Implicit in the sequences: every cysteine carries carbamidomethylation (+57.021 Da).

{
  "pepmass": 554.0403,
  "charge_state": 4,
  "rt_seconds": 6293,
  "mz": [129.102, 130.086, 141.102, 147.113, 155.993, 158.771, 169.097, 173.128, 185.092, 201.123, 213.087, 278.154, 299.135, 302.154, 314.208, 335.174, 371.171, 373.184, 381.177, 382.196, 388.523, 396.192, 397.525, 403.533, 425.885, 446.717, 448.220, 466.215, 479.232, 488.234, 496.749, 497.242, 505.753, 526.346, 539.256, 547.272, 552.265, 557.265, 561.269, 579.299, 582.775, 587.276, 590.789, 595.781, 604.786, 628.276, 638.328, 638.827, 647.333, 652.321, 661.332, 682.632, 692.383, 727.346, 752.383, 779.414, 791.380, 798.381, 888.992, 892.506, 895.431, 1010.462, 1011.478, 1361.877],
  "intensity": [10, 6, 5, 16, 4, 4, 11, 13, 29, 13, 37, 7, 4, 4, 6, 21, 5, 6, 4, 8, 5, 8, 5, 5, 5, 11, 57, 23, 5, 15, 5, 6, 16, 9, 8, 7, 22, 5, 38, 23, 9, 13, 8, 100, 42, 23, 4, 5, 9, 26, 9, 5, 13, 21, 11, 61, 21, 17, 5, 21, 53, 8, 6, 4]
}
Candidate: SREPSPHTTQSIISLLMGMK [high]
PTMs: none
Precursor mass error: -1.0 ppm
Explained intensity: 60%
Backbone bonds with an ion: 15 of 19
Source protein: Protein furry isoform X1 (LOC113504291, A0A7E5WQ86)
Position in protein: 331-350
Neutral mass: 2212.132 Da
Order not fixed by the main ion series: S1-E3, P4-S5, P6-H7
Peak annotations: 129.102 [y1-H2O], 130.086 [y1-NH3], 147.113 [y1], 173.128 [int(SI-CO)], 185.092 [int(PS)], 201.123 [int(SI)], 278.154 [y2], 302.154 [int(LMG)], 314.208 [int(SII)], 335.174 [y3], 373.184 [b3], 396.192 [b7++], 446.717 [b8++], 466.215 [y4], 488.234 [b9-H2O++], 497.242 [b9++], 539.256 [b5-H2O], 552.265 [b10-H2O++], 557.265 [b5], 561.269 [b10++], 579.299 [y5], 595.781 [b11-H2O++], 604.786 [b11++], 652.321 [b12-H2O++], 661.332 [b12++], 692.383 [y6], 752.383 [b14-H2O++], 779.414 [y7], 791.380 [b7], 892.506 [y8]

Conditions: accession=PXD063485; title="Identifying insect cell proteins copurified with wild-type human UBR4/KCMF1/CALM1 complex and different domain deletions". Sample origin: Trichoplusia ni. Sample details: strain: High Five cells; material: purified recombinant human UBR4/KCMF1/CALM1 complex with copurified insect proteins; extract: HisTrap affinity and size-exclusion purification. The enzyme used for digestion was trypsin. Acquisition: HCD on Orbitrap Exploris 480.